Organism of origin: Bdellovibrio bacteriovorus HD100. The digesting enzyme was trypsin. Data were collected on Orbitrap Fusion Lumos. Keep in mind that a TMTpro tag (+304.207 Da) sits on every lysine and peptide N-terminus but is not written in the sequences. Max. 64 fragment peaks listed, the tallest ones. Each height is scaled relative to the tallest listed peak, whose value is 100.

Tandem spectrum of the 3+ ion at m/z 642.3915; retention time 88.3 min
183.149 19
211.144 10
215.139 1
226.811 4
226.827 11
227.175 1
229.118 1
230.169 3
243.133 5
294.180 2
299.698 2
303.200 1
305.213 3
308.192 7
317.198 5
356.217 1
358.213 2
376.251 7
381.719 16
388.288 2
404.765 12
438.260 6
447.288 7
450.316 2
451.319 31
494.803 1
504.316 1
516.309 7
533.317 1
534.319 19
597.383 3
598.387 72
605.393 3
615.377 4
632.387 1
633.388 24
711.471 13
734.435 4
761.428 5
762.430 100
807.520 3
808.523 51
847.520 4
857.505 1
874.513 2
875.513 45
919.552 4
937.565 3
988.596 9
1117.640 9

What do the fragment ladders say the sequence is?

A neutral mass of 1924.153 Da follows from the precursor at m/z 642.3915 with charge 3+.

y ladder as read from the C-terminus, with water plus a proton (19.018) as the base:
y1 451.319: +432.301 = K(+304.21)
y2 598.387: +147.068 = F
y3 711.471: +113.084 = L/I
y4 808.523: +97.052 = P
y5 937.565: +129.042 = E
From the end of the y ladder to the whole peptide (MH+): 987.59 = a gap, left open

Reading from the N-terminal end, the b series starts at a proton (1.007):
b1 376.251: +375.244 = A with the terminal +304.21
b2 447.288: +71.037 = A
b3 534.319: +87.031 = S
b4 633.388: +99.069 = V
b5 762.430: +129.042 = E
b6 875.513: +113.083 = L/I
b7 988.596: +113.083 = L/I
b8 1117.640: +129.044 = E

AASVELLEPIFK is the matched peptide, and its calculated mass is 1924.153 Da. The masses do not tell L from I, so that choice is not read from the ladders.

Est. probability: 99%
Fragment ions:
183.149  int. PI-CO
211.144  int. PI
215.139  int. EL-CO
227.175  int. LL
229.118  int. VE
243.133  int. EL
299.698  y2(2+)
305.213  cleaved tag
356.217  int. ELL
358.213  int. PIF
376.251  b1
404.765  y4(2+)
447.288  b2
451.319  y1
516.309  b3-H2O
534.319  b3
598.387  y2
605.393  a4
615.377  b4-H2O
633.388  b4
711.471  y3
734.435  a5
762.430  b5
808.523  y4
847.520  a6
857.505  b6-H2O
875.513  b6
919.552  y5-H2O
937.565  y5
988.596  b7
1117.640  b8